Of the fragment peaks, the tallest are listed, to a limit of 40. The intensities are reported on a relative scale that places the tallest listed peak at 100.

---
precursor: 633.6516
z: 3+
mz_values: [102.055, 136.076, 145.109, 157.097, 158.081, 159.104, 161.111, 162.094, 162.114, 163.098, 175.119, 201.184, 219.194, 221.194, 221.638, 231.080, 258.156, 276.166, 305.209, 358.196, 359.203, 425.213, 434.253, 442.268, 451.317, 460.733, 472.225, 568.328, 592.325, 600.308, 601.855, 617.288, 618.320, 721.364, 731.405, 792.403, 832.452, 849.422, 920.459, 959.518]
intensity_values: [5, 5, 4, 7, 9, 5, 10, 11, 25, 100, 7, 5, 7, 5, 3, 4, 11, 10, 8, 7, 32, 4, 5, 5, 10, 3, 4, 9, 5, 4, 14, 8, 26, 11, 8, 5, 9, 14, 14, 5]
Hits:
* (itraq8)-EGTEAGAM(ox)TLGGLDTR, probability 99%
Theoretical neutral mass: 1897.9358 Da
Source protein: Peptidase A1 domain-containing protein (PHATRDRAFT_46389, B7G120)
Precursor neutral mass: 1897.933 Da
Order taken from the database: G2-T3, G11-D14
Fragment ions:
Imm-E 102.055
y1 175.119
y2-H2O 258.156
y2 276.166
b1 434.253
b3 592.325
y6-H2O 600.308
y6 618.320
b4 721.364
y7 731.405
b5 792.403
y8 832.452
b6 849.422
b7 920.459

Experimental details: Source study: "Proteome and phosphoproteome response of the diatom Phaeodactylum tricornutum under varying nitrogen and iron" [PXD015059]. The analysed material came from Phaeodactylum tricornutum. The diatom Phaeodactylum tricornutum was grown under varying iron levels over a diel cycle, or under short-term nitrogen changes with different nitrogen sources. The proteome and phosphoproteome were profiled with iTRAQ labelling to find phosphorylation changes tied to nutrient status. Experimental condition: material: cells. The protein sample was treated with trypsin for digestion. What were the spectra measured on? LTQ Orbitrap Velos.